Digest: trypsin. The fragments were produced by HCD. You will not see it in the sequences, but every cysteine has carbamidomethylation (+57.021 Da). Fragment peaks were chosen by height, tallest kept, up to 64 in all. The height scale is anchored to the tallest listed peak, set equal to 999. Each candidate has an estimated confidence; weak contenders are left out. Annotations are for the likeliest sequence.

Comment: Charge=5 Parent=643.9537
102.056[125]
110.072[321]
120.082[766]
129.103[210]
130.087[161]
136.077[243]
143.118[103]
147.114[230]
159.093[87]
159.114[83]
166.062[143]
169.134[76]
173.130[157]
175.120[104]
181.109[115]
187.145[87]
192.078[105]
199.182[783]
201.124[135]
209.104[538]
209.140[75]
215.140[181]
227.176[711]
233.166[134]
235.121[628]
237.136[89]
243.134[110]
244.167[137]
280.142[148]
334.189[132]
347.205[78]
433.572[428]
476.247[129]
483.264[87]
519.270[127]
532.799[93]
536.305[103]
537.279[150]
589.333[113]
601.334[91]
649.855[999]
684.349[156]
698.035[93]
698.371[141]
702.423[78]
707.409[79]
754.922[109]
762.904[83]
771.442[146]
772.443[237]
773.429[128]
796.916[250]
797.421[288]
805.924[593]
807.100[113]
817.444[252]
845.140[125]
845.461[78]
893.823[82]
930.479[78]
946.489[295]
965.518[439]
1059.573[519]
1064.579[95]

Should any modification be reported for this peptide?
No, nothing to report.

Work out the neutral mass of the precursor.
Neutral mass = 5 × (m/z − 1.00728) = 3214.732 Da.

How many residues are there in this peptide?
Residues: 29.

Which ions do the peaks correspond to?
102.056 E immonium; 110.072 H immonium; 120.082 F immonium; 129.103 y1-H2O+; 130.087 y1-NH3+; 147.114 y1+; 181.109 a2+; 187.145 int(LT-CO); 199.182 int(LL-CO); 209.104 b2+; 209.140 int(HV-CO); 215.140 int(LT); 227.176 int(LL); 235.121 int(PH); 237.136 int(HV); 243.134 int(EL); 280.142 b3+; 334.189 int(PHV); 433.572 y11+++; 483.264 y8++; 519.270 b6-H2O+; 532.799 y9++; 537.279 b6+; 601.334 y10++; 649.855 y11++; 684.349 b7+; 698.035 y18+++; 698.371 y18+++ isotope; 754.922 y13++; 773.429 y20+++; 796.916 b15-H2O++; 797.421 b15-H2O++ isotope; 805.924 b15++; 807.100 y21+++; 893.823 y23+++; 965.518 y8+

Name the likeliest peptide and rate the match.
#1 AHAASVFLTLLHFDSPPIPHVPHRGELEK (confidence 0.99)

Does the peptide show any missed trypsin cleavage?
1 in total, after R24.